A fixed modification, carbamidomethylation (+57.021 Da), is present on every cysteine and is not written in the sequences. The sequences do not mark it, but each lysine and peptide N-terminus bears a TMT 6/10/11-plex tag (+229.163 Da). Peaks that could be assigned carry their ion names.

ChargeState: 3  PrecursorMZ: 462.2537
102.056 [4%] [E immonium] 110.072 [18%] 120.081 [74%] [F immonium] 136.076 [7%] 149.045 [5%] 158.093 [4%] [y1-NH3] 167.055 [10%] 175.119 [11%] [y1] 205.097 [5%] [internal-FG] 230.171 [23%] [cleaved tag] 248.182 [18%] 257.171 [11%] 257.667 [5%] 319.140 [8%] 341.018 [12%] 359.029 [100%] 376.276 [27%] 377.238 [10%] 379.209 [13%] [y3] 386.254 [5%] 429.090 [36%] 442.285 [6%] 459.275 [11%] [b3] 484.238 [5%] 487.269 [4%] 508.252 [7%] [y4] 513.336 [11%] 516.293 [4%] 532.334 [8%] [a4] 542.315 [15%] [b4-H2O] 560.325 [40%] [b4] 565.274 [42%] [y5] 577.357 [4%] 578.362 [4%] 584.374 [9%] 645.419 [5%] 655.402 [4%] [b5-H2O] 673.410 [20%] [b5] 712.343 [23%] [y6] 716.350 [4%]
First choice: TAGTLFGEGFR
Match confidence: almost certain
Precursor mass error: +3.1 ppm
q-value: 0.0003
Species: Rattus norvegicus

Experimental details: Species: Rattus norvegicus. Digestion of the proteins employed trypsin. The instrument in this experiment was Q Exactive HF; ions were fragmented by HCD.